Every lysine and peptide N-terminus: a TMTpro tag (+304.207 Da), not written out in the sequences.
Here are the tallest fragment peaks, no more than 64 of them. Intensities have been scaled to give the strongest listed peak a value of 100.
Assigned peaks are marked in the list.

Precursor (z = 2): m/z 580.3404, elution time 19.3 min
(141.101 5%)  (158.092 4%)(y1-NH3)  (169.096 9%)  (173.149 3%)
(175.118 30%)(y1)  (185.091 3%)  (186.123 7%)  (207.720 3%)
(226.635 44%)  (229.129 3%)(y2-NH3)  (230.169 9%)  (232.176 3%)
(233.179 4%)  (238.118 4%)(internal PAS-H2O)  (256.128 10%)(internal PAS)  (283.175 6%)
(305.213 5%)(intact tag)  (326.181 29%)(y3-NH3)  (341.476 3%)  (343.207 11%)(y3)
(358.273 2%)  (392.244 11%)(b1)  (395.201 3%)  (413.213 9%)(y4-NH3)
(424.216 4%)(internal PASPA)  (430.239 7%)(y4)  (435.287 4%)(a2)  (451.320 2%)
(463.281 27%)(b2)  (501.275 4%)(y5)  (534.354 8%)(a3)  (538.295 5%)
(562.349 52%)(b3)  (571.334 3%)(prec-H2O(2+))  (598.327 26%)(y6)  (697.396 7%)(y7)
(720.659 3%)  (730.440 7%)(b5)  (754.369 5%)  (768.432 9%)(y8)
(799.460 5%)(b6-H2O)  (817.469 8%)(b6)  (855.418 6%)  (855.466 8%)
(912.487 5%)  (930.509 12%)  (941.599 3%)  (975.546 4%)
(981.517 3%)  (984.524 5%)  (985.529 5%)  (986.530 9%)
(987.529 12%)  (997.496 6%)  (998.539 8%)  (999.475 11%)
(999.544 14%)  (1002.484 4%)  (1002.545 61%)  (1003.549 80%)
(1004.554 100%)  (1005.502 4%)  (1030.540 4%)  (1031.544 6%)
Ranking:
1) SAVPASPAR (confidence 99%)
Chemical formula: C44[13C]7H87N13[15N]2O15 | Calculated mass: 1158.6682 Da | Protein match: Distal membrane-arm assembly complex protein 1 (Dmac1, Q9CQ00) | Position in protein: 31-39 | Protein's organism: Mus musculus | Order not fixed by the main ion series: P7-A8

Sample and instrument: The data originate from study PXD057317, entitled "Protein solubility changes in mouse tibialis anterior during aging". organism=Mus musculus. The study examines age-related changes in protein solubility (the insoluble proteome) in mouse tibialis anterior muscle. Soluble and insoluble tissue fractions from mice of different ages were labelled with 18-plex TMT, pooled, and fractionated before LC-MS/MS. Sample details: material: tibialis anterior muscle; fraction: 54. The peptides result from digestion with trypsin. Note that the data were acquired on Orbitrap Exploris 480 with HCD fragmentation.